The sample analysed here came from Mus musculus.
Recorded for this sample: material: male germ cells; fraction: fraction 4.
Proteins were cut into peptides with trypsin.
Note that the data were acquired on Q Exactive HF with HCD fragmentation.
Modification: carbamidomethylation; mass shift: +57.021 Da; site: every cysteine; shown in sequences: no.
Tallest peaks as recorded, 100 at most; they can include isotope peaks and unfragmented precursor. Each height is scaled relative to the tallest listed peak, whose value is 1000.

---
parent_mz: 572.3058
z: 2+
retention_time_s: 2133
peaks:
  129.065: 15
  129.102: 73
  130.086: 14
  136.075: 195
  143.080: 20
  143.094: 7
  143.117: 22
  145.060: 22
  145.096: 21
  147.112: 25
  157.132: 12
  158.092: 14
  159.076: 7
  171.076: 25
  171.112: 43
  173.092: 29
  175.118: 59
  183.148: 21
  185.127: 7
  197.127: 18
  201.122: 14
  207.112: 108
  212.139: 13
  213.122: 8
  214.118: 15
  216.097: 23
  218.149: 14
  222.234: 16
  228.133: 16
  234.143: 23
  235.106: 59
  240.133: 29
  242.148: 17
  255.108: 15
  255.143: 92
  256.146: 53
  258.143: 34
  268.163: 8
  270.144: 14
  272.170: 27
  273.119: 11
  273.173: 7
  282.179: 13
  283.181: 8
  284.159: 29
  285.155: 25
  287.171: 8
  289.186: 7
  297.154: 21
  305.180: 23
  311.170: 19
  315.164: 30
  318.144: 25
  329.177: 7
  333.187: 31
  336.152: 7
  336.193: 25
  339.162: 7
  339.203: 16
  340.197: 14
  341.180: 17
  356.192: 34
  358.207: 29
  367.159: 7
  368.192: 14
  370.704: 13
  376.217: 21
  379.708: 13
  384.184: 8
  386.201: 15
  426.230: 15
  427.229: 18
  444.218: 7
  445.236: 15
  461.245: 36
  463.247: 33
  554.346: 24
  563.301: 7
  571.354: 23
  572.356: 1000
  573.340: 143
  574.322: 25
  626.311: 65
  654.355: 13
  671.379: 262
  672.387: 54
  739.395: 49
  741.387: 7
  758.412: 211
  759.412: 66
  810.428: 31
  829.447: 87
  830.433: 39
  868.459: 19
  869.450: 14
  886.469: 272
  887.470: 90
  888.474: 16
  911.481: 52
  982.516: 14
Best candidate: SGLGASPLQSAR, 99%
Mods: none; Calculated monoisotopic mass: 1142.6044 Da; Bonds covered: 9 of 11; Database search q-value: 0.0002; Protein match: AMP deaminase 2 (Ampd2, Q9DBT5); Precursor neutral mass: 1142.597 Da; Residues whose order the peaks leave open: S1-G2, S10-A11
Marked peaks: y9 at 886.47; y6 at 671.38; y7 at 758.41; y9 13C at 887.47; y8 at 829.45; y7 13C at 759.41; y1 at 175.12; y6 13C at 672.39; internal-GL at 171.11; y4 at 461.25; b3 at 258.14; y3 at 333.19; b4 at 315.16; b3-H2O at 240.13; a5 at 358.21; y5 at 574.32; y6++ at 336.19; internal-QS at 216.10; internal-GL-CO at 143.12; b2 at 145.06; b4-H2O at 297.15; y9-H2O at 868.46; internal-LQS-H2O at 311.17; internal-LQ at 242.15; internal-PLQ at 339.20; internal-GLG at 228.13; y9 13C2 at 888.47; b5 at 386.20; internal-SPLQ at 426.23; internal-GA at 129.07; b5-H2O at 368.19; y10-NH3 at 982.52; y1-NH3 at 158.09; y9-NH3 at 869.45; y7++ at 379.71; y7-H2O++ at 370.70; y6-NH3 at 654.36; a4 at 287.17; internal-AS at 159.08; y7-NH3 at 741.39; internal-LQS at 329.18; y4-NH3 at 444.22; precursor-H2O++ at 563.30